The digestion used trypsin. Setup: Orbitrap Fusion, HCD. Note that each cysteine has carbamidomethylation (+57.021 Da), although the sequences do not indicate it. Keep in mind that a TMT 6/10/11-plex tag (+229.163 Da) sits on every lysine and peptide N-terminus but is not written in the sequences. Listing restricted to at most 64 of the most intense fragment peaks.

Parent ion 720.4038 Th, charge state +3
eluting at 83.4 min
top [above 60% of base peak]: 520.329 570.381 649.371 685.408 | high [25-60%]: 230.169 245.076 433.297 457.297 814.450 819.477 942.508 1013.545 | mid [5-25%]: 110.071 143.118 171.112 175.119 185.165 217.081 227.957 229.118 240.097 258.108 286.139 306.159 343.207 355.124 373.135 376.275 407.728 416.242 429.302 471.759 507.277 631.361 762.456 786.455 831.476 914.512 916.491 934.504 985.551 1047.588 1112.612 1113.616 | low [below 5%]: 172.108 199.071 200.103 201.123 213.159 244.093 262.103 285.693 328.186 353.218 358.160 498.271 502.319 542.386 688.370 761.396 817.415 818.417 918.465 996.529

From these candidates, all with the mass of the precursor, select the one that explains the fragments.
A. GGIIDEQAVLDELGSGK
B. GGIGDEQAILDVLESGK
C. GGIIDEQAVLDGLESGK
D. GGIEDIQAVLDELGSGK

GGIIDEQAVLDGLESGK, labeled C. Count of matched b and y ions: 13 for A, 6 for B, 15 for C and 11 for D.

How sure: firm
Annotated peaks: b5 685.408, b4 570.381, y3 520.329, y4 649.371, b3 457.297, b8 1013.545, y2 433.297, b6 814.450, int(DE) 245.076, b7 942.508, intact tag 230.169, y6 819.477, y1 376.275, y7 934.504, int(LDG) 286.139, y8 1047.588, int(ID) 229.118, b9 iso1 1113.616, int(GI-CO) 143.118, int(DEQ) 373.135, int(EQ) 258.108, b9 1112.612, int(EQ-H2O) 240.097, y5 762.456, y4-H2O 631.361, a3 429.302, a6 786.455, int(GI) 171.112, int(DEQ-H2O) 355.124, int(ES) 217.081, int(VL-CO) 185.165, a7 914.512, a8 985.551, y7-H2O 916.491, int(IDE) 358.160, int(QA) 200.103, int(QA-CO) 172.108, int(VL) 213.159, y3-H2O 502.319, int(ID-CO) 201.123, int(ES-H2O) 199.071, a4 542.386, int(VLD) 328.186